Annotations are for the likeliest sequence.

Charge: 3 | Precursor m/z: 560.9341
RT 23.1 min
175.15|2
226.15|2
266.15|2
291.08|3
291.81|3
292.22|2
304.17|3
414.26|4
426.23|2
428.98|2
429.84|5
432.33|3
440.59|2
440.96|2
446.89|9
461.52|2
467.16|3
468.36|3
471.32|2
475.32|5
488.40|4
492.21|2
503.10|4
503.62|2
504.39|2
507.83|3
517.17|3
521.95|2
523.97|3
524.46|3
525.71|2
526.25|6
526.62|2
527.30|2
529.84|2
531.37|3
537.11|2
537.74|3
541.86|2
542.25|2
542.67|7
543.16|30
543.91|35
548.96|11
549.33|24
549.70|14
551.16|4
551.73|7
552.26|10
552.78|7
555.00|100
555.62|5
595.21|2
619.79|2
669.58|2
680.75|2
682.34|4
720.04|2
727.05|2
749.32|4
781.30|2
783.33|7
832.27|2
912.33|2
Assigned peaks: p-H2O³⁺ 555.00 | b10²⁺ 543.91 | y6 783.33 | y5 682.34 | y2 304.17 | y3 467.16 | y4 595.21 | y10²⁺ 619.79
Assignment: QGEKPQTETSQYER [firm, 99%]
Modified residues: none; Elemental formula: C69H109N21O28; Matched intensity: 39%; Cleavages seen: 6 of 13; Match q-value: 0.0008; Neutral mass: 1679.780 Da; Residues the ladder does not order: Q1-K4, P5-E8, E13-R14

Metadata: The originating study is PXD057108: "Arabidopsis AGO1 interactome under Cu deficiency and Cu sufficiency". Species: Arabidopsis thaliana. Experimental condition: strain: Col-0; material: seedlings; time: 12 days growth; extract: Strep-Tactin affinity purification of TST-AGO1 complexes. Proteins were digested with trypsin. The spectra come from Orbitrap Fusion, and fragmentation was by CID. Expect fragment mass errors of up to 0.5 m/z.